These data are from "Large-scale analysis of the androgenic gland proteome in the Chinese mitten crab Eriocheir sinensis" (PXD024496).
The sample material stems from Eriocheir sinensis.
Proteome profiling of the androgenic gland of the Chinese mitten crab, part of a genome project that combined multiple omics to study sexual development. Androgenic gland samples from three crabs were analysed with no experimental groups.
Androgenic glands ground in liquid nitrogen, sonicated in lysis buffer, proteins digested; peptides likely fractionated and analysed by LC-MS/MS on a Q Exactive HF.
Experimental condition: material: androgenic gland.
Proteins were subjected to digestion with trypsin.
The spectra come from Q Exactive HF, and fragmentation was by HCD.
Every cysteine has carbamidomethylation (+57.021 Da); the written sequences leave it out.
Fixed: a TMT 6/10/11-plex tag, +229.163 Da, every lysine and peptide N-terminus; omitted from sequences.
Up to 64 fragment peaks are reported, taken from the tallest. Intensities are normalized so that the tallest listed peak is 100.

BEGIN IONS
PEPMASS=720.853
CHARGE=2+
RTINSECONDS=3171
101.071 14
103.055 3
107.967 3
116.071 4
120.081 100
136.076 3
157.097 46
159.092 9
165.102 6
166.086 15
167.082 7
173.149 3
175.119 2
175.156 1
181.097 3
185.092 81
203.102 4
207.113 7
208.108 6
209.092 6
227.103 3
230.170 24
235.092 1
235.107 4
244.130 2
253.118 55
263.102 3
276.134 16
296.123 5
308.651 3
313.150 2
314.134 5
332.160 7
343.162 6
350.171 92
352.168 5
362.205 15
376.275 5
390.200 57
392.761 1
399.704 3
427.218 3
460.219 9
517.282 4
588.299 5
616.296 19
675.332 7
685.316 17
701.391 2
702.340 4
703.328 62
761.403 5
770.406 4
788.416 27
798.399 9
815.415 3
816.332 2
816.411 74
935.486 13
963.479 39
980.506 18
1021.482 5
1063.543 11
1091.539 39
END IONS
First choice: CPESLFQPSF
Conf.: 0.99
Calculated monoisotopic mass: 1439.6958 Da; Matched intensity: 88%; Backbone bonds with an ion: 8 of 9; Observed mass: 1439.691 Da; Specificity: one end was not made by the enzyme; Order not fixed by the main ion series: P2-E3
Labelled peaks: 120.08 -> Imm-F; 350.17 -> y3; 185.09 -> internal-PS; 816.41 -> b5; 703.33 -> b4; 390.20 -> b1; 253.12 -> y2; 157.10 -> internal-PS-CO; 1091.54 -> b7; 963.48 -> b6; 788.42 -> a5; 230.17 -> cleaved tag; 616.30 -> b3; 685.32 -> b4-H2O; 276.13 -> internal-FQ; 166.09 -> y1; 362.21 -> a1; 101.07 -> Imm-Q; 935.49 -> a6; 1063.54 -> a7; 798.40 -> b5-H2O; 460.22 -> y4-H2O; 675.33 -> a4; 332.16 -> y3-H2O; 167.08 -> internal-PS-H2O; 209.09 -> internal-PE-H2O; 296.12 -> internal-PES-H2O; 588.30 -> a3; 314.13 -> internal-PES; 235.11 -> y2-H2O; 702.34 -> internal-PESLFQ; 427.22 -> internal-PESL; 227.10 -> internal-PE; 313.15 -> internal-QPS